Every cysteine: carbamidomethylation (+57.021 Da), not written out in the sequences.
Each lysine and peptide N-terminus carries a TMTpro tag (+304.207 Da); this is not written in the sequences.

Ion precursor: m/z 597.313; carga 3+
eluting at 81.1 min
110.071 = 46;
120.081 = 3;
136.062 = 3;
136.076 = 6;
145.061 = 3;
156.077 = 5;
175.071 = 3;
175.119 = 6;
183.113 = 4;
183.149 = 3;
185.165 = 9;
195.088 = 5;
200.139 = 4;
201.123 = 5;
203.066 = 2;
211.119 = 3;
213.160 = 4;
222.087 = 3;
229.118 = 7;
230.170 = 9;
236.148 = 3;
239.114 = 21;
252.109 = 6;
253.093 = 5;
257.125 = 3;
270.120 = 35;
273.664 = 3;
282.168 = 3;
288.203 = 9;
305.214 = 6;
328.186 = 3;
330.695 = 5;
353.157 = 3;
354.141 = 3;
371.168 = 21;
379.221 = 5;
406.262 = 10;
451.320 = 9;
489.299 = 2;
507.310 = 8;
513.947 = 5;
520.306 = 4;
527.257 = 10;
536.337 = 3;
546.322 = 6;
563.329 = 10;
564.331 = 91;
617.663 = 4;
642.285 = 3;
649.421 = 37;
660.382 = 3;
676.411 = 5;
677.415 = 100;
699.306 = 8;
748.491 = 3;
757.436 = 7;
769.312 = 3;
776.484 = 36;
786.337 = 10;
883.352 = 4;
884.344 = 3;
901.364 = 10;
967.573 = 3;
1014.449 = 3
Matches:
- TTGIVLDSGDGVTHN (prob. 0.99)
Modifications: only the fixed ones; Explained intensity: 81%; Backbone bonds with an ion: 12 of 14; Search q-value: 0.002; Precursor neutral mass: 1788.917 Da; Termini: one end was not made by the enzyme
Ions assigned:
110.071 = 46 <H immonium>;
120.081 = 3 <?>;
136.062 = 3 <?>;
136.076 = 6 <?>;
145.061 = 3 <int SG>;
156.077 = 5 <?>;
175.071 = 3 <int DS-CO>;
175.119 = 6 <?>;
183.113 = 4 <int VT-H2O>;
183.149 = 3 <?>;
185.165 = 9 <int IV-CO>;
195.088 = 5 <?>;
200.139 = 4 <?>;
201.123 = 5 <int VT>;
203.066 = 2 <int DS>;
211.119 = 3 <int TH-CO>;
213.160 = 4 <int IV>;
222.087 = 3 <?>;
229.118 = 7 <int LD>;
230.170 = 9 <?>;
236.148 = 3 <?>;
239.114 = 21 <int TH>;
252.109 = 6 <y_2-H2O>;
253.093 = 5 <y_2-NH3>;
257.125 = 3 <?>;
270.120 = 35 <y_2>;
273.664 = 3 <?>;
282.168 = 3 <?>;
288.203 = 9 <?>;
305.214 = 6 <intact tag>;
328.186 = 3 <int VLD>;
330.695 = 5 <?>;
353.157 = 3 <y_3-H2O>;
354.141 = 3 <y_3-NH3>;
371.168 = 21 <y_3>;
379.221 = 5 <?>;
406.262 = 10 <b_1>;
451.320 = 9 <?>;
489.299 = 2 <b_2-H2O>;
507.310 = 8 <b_2>;
513.947 = 5 <?>;
520.306 = 4 <?>;
527.257 = 10 <y_5>;
536.337 = 3 <a_3>;
546.322 = 6 <b_3-H2O>;
563.329 = 10 <?>;
564.331 = 91 <b_3>;
617.663 = 4 <?>;
642.285 = 3 <y_6>;
649.421 = 37 <a_4>;
660.382 = 3 <?>;
676.411 = 5 <?>;
677.415 = 100 <b_4>;
699.306 = 8 <y_7>;
748.491 = 3 <a_5>;
757.436 = 7 <?>;
769.312 = 3 <y_8-NH3>;
776.484 = 36 <b_5>;
786.337 = 10 <y_8>;
883.352 = 4 <y_9-H2O>;
884.344 = 3 <y_9-NH3>;
901.364 = 10 <y_9>;
967.573 = 3 <?>;
1014.449 = 3 <y_10>

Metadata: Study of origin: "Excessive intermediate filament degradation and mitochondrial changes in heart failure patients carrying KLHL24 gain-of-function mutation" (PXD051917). Sample from Homo sapiens. Peptides were generated by digestion with trypsin. Data were collected with HCD fragmentation on Orbitrap Exploris 480.